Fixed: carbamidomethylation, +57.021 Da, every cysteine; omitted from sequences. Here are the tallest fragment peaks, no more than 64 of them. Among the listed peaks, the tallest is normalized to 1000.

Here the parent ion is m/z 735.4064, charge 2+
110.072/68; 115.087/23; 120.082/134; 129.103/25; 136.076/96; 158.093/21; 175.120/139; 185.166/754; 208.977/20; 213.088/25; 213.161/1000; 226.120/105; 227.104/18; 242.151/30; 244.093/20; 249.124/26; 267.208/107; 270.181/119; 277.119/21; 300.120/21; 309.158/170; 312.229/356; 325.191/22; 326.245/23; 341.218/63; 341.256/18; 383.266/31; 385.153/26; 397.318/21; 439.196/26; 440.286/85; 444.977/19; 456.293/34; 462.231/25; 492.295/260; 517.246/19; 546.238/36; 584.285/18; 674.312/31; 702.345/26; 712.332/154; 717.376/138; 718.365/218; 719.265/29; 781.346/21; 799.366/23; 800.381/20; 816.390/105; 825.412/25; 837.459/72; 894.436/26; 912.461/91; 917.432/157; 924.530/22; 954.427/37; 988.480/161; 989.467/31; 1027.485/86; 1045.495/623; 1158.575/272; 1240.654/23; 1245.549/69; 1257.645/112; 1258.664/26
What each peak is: y5 (546.238); y6 (702.345); y7 (816.390); y8 (917.432); y9 (988.480); y10 (1045.495); y11 (1158.575); y12 (1257.645); b2 (213.161); b3 (312.229); y7-NH3 (799.366); y10-H2O (1027.485); a2 (185.166); int PD (213.088); int IGA (242.151); int VIG (270.181); int PDS (300.120); int LVI (326.245); int VIGA (341.218); int LVIG (383.266)
Candidate: VLVIGATNRPDSLD
Probability: 99%
Modifications: none
Theoretical neutral mass: 1468.7886 Da
Precursor mass error: +6.6 ppm
Backbone bonds with an ion: 8 of 13
From protein: Nuclear valosin-containing protein-like (NVL, O15381)
Precursor neutral mass: 1468.798 Da
Residues the ladder does not order: V1-L2, P10-D14

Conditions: Organism of origin: Homo sapiens. Fragmentation technique: HCD.